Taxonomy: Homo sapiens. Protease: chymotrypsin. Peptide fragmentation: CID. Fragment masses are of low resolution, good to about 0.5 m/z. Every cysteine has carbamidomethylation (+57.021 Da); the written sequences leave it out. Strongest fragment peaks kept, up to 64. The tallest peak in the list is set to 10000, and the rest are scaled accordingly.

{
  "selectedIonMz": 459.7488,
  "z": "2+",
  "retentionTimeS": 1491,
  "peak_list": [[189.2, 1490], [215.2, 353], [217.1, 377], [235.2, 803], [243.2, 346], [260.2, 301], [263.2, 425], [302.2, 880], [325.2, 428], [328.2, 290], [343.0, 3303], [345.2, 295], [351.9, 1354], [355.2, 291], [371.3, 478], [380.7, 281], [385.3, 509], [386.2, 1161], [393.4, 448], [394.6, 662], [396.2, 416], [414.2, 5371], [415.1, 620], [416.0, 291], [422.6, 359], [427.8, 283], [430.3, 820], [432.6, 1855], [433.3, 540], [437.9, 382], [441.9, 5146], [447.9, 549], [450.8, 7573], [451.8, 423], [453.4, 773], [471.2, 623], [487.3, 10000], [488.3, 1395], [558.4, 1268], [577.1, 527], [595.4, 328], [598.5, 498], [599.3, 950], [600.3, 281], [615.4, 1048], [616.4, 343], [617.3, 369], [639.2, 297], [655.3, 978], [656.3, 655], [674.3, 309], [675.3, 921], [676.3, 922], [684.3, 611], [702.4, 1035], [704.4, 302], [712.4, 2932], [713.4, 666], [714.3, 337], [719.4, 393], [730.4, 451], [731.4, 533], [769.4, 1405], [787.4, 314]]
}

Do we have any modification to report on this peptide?
No, none to report.

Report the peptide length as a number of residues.
10 amino acid residues.

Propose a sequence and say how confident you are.
1. ESSGAGKIGL, 99%

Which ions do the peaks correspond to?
[(189.2, "y2"), (217.1, "b2"), (302.2, "y3"), (343.0, "b4-18 or y8-18^2"), (351.9, "y8^2"), (414.2, "b5-18"), (415.1, "b5-18 isotope"), (430.3, "y4"), (450.8, "precursor-18^2"), (471.2, "b6-18"), (487.3, "y5"), (488.3, "y5 isotope"), (558.4, "y6"), (599.3, "b7-18"), (615.4, "y7"), (616.4, "y7 isotope"), (617.3, "b7"), (702.4, "y8"), (712.4, "b8-18"), (730.4, "b8"), (769.4, "b9-18"), (787.4, "b9")]

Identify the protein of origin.
Keratin, type I cytoskeletal 9 (KRT9, P35527), residues 466 to 475.